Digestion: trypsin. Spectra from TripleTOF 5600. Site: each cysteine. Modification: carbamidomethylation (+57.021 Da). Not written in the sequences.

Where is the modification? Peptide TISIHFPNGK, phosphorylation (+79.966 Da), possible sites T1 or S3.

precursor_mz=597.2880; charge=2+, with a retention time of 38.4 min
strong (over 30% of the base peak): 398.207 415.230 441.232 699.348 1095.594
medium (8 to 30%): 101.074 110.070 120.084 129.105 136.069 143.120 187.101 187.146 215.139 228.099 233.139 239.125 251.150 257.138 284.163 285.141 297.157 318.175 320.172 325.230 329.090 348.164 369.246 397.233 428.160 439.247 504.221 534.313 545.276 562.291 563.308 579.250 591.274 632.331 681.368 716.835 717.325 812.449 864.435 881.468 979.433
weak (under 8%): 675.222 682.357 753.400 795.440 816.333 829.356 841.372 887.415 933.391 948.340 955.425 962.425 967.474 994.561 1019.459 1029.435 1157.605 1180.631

The site of modification is S3; the peptide is TIS(+79.97)IHFPNGK. The observation of b2+ at 215.139 and y8+ at 979.433 is consistent with S3 and inconsistent with T1.

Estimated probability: 0.99
Fragment assignments:
415.23  y4+
699.35  y6+
398.21  y4-NH3+
441.23  y8-H3PO4++
681.37  b6-H3PO4+
562.29  y5+
187.15  a2+
284.16  b3-H3PO4+
534.31  b5-H3PO4+
318.18  y3+
881.47  y8-H3PO4+
110.07  imm H
251.15  internal IH
545.28  y5-NH3+
812.45  y7+
979.43  y8+
120.08  imm F
215.14  b2+
962.43  y8-NH3+
994.56  y9-H3PO4+
1029.44  b9-H2O+